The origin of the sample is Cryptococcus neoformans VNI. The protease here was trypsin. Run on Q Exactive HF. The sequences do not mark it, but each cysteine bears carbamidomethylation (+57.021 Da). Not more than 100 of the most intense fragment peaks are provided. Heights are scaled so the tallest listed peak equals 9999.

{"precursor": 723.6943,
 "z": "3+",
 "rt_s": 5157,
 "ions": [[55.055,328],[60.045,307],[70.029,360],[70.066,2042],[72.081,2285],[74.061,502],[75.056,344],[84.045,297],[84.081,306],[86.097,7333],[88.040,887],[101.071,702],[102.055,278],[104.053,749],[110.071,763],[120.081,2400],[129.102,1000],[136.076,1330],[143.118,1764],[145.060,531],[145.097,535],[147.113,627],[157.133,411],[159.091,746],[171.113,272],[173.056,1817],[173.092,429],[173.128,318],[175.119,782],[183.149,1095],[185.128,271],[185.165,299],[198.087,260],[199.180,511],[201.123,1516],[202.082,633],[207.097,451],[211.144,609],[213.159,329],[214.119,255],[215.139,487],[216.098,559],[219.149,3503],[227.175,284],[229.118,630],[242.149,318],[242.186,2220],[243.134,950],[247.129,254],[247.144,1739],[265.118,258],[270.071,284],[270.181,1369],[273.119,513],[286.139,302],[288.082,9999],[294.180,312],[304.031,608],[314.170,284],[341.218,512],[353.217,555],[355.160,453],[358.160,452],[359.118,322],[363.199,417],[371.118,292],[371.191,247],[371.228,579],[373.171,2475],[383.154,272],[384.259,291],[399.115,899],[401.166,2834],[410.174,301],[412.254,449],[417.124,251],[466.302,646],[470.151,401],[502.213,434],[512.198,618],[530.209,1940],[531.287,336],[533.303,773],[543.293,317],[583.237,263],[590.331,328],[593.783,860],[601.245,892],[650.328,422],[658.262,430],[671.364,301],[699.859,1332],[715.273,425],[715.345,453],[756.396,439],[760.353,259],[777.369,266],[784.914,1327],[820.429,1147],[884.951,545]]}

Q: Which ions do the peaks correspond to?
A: 60.045: imm. S | 72.081: imm. V | 74.061: imm. T | 84.045: imm. E-H2O | 86.097: imm. L/I | 88.040: a1 | 102.055: imm. E | 110.071: imm. H | 136.076: imm. Y | 143.118: internal GI-CO | 145.060: a2 | 171.113: internal GI | 173.056: b2 | 173.128: internal LS-CO | 175.119: y1 | 185.165: internal IV-CO | 201.123: internal LS | 213.159: internal IV | 215.139: internal LE-CO | 229.118: internal DL | 242.149: internal AGI | 243.134: internal LE | 270.071: b3-H2O | 270.181: internal GIV | 286.139: internal GDL | 288.082: b3 | 314.170: internal LEA | 341.218: internal AGIV | 358.160: internal DLE | 363.199: y3 | 371.191: internal LEAG | 373.171: a4 | 383.154: b4-H2O | 401.166: b4 | 502.213: a5 | 512.198: b5-H2O | 530.209: b5 | 533.303: y5 | 583.237: b6-H2O | 593.783: y10++ | 601.245: b6 | 650.328: y11++ | 658.262: b7 | 699.859: y12++ | 756.396: y13++ | 784.914: y14++ | 820.429: y15++ | 884.951: y16++

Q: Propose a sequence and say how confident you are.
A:
* DGDLEAGIVIHEYSHGLSTR, confident

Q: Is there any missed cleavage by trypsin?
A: Zero.

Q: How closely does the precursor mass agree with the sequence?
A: The theoretical m/z is 723.6905, which gives an error of +5.2 ppm.

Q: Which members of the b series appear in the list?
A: b2, b3, b4, b5, b6 and b7.

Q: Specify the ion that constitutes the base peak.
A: m/z 288.082, ion b3, the first 3 residues (DGD), charge 1+.